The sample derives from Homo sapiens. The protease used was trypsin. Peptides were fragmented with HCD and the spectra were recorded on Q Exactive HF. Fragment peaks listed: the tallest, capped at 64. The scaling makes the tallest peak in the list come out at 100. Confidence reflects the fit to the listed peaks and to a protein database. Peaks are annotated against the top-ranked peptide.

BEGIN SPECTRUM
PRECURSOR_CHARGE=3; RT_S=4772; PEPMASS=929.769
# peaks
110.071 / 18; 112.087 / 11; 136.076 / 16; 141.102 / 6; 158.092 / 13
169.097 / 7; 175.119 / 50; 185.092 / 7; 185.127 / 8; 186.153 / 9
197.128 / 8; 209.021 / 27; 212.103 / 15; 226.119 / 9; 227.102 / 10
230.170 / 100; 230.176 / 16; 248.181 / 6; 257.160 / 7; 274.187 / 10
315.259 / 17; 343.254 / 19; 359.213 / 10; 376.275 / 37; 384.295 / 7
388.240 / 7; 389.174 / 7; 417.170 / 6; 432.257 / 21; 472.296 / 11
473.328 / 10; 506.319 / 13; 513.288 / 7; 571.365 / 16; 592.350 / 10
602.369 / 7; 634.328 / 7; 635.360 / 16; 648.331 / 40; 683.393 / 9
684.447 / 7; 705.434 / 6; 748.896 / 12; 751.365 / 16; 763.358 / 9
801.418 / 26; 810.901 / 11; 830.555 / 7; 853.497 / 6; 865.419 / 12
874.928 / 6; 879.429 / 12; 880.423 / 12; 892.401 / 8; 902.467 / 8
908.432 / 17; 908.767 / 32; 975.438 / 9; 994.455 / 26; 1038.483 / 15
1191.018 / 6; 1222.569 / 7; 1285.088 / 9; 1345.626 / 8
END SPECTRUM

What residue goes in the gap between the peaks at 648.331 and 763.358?
Here the gap is 115.027, a match for aspartate (D) with its residue mass of 115.027.

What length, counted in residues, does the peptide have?
Number of residues: 21.

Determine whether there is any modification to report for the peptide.
The answer is yes: a TMT 6/10/11-plex tag on the N-terminus and oxidation on M13.

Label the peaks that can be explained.
112.087: R-NH3 immonium, 136.076: Y immonium, 158.092: y1-NH3, 175.119: y1, 230.170: tag ion, 257.160: y2-NH3, 274.187: y2, 315.259: a1, 343.254: b1, 432.257: y4, 506.319: b2, 635.360: b3, 648.331: y6, 763.358: y7, 810.901: b11++, 874.928: b12++, 879.429: b5, 892.401: y8, 908.432: p-CH4SO+++, 908.767: p-CH4SO+++ isotope, 975.438: y9-CH4SO, 994.455: b6, 1222.569: b8, 1345.626: y12-CH4SO

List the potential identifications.
#1 [+229.1629]-LYEEDDLDRLEQM[+15.9949]EDSEGTVR | confident

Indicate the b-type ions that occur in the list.
b1, b2, b3, b5, b6, b8, b11 and b12.

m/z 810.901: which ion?
m/z 810.901 is assigned as b11++, that is, the first 11 residues (LYEEDDLDRLE), charge 2+.